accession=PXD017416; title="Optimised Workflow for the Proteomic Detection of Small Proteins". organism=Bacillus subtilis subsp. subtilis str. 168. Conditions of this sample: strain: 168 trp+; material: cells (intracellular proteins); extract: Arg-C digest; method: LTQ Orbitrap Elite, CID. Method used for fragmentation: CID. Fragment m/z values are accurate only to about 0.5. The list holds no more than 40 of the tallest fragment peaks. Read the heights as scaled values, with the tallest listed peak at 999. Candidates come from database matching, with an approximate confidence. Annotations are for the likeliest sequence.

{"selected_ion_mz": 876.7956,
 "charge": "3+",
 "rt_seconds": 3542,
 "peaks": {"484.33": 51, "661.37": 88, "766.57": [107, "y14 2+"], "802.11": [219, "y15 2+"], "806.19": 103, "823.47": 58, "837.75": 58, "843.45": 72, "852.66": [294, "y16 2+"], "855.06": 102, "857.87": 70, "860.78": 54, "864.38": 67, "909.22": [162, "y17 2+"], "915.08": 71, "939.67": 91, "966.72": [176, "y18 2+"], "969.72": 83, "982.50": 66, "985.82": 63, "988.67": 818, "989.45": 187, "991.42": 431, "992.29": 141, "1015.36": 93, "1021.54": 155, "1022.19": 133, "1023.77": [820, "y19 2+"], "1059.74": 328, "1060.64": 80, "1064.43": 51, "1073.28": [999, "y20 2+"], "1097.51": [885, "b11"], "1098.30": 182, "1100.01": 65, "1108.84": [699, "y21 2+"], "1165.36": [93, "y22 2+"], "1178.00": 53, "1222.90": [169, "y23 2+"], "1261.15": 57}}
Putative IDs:
1. LADLAVNDLTAFNQLADAAKAQLNK 99%
Modified residues: none; Elemental formula: C115H190N32O38; Monoisotopic mass: 2627.3919 Da; Mass error: -10.2 ppm; Explained intensity: 54%; Residues whose order the peaks leave open: L1-A2, F12-K25